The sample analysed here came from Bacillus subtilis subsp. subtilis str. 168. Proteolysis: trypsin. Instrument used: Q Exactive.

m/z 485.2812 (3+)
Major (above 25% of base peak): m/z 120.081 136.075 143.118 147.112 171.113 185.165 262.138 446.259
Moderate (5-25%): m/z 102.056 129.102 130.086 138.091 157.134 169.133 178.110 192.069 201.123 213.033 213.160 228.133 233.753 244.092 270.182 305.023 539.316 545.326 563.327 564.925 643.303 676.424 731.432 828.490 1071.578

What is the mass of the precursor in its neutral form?
It is 1452.822 Da, since (m/z − 1.00728) × 3 gives that value.

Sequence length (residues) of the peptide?
The peptide is 14 residues long.

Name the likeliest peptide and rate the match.
GIVLNEPSVVALDK
Posterior probability: 0.99

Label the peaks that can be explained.
143.118 = a2+, 171.113 = b2+, 185.165 = IV-CO internal, 147.112 = y1+, 446.259 = y4+, 262.138 = y2+, 545.326 = y5+, 129.102 = y1-H2O+, 228.133 = LN internal, 213.160 = IV internal, 102.056 = imm(E), 130.086 = y1-NH3+, 270.182 = b3+, 244.092 = NE internal, 731.432 = y7+, 828.490 = y8+, 1071.578 = y10+

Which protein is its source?
Cell shape-determining protein Mbl (mbl, P39751), residues 23 to 36.